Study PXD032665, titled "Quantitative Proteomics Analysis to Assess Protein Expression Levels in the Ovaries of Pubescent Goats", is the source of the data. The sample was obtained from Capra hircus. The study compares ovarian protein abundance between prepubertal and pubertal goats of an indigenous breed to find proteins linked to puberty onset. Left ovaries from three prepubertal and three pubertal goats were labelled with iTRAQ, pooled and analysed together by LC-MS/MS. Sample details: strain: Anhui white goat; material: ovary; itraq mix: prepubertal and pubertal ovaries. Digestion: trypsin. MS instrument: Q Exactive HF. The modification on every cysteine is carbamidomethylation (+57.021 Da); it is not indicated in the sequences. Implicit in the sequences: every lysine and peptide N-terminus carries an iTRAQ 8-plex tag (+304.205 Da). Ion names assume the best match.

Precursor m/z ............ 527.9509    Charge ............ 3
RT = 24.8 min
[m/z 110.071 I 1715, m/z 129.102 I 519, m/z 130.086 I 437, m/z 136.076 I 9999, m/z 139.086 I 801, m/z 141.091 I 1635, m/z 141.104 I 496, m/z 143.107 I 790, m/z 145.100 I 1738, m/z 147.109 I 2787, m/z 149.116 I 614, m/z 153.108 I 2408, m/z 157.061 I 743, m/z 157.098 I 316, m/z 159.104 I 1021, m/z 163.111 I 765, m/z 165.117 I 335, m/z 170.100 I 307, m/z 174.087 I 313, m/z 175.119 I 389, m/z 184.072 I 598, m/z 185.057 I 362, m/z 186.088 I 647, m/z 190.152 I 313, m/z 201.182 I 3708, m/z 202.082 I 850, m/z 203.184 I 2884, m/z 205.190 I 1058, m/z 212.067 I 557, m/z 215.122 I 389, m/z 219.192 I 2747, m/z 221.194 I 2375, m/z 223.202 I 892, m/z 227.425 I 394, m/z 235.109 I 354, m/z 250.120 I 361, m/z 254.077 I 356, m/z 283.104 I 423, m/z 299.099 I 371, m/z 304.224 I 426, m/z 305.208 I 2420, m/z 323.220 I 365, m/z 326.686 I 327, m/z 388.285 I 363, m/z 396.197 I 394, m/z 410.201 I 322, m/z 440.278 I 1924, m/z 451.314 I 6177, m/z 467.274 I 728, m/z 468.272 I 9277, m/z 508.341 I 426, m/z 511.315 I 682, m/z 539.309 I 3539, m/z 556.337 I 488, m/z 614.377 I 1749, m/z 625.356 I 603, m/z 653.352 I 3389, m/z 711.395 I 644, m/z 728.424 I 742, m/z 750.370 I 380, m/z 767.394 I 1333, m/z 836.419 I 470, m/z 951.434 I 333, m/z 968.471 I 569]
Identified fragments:
  451.314 y1
  614.377 y2
  728.424 y3
  468.272 b1
  539.309 b2
  653.352 b3
  767.394 b4
  968.471 b6
  711.395 y3-NH3
  750.370 b4-NH3
  836.419 b5-H2O
  951.434 b6-NH3
  440.278 a1
  511.315 a2
  625.356 a3
  174.087 internal NS-CO
  184.072 internal NS-H2O
  186.088 internal AN
  202.082 internal NS
  136.076 immonium Y
  305.208 tag ion
Proposed peptides:
#1 YANNSNYK, probability 0.99
Modified residues: only the fixed ones | Theoretical neutral mass: 1580.8408 Da | Error: -6.3 ppm | Backbone bonds with an ion: 7 of 7 | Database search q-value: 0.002 | Order not shown by the fragments: none